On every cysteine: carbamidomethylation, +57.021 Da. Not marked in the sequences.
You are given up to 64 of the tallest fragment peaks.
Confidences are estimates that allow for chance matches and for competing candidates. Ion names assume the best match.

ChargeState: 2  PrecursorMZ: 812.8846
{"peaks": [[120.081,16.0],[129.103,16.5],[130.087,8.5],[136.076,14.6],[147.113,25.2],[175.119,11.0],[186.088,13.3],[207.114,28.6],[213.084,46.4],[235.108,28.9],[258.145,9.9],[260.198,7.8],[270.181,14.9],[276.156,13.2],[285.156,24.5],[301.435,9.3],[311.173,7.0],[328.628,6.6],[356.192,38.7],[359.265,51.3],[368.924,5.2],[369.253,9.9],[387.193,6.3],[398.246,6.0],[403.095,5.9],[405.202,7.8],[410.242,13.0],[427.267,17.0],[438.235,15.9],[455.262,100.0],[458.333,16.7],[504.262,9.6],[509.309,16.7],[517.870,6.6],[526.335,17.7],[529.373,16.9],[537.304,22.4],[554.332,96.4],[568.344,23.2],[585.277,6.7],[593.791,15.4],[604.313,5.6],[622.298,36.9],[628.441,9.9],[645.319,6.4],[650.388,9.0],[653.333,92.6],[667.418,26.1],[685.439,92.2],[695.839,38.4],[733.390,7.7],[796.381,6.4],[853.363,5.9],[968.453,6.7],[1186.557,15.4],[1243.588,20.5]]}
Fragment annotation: 695.84 y12++ | 622.30 y11++ | 235.11 b2 | 207.11 a2 | 147.11 y1 | 1243.59 y11 | 129.10 y1-H2O | 120.08 imm F | 593.79 y10++ | 1186.56 y10 | 136.08 imm Y | 276.16 y2 | 258.15 y2-H2O | 504.26 y4 | 130.09 y1-NH3 | 405.20 y3 | 585.28 y10-NH3++ | 387.19 y3-H2O
Ranked matches:
  AYFGPNNNDKVEEK, very high
Chemical formula: C71H105N19O25 | Calculated monoisotopic mass: 1623.7529 Da | Error: +1.1 ppm | Share of listed intensity explained: 26% | Bonds covered: 7 of 13 | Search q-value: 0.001 | Protein match: Endonuclease domain-containing 1 protein precursor (fd46g04, A0AB13AB15) | Residues: 224-237 | Species: Danio rerio | Neutral mass: 1623.755 Da | Order not fixed by the main ion series: A1-Y2, P5-K10

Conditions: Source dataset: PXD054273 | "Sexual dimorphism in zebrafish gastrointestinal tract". The biological source of the sample is Danio rerio. Proteolytic enzyme: trypsin. Precursors were fragmented using HCD; instrument: Q Exactive HF.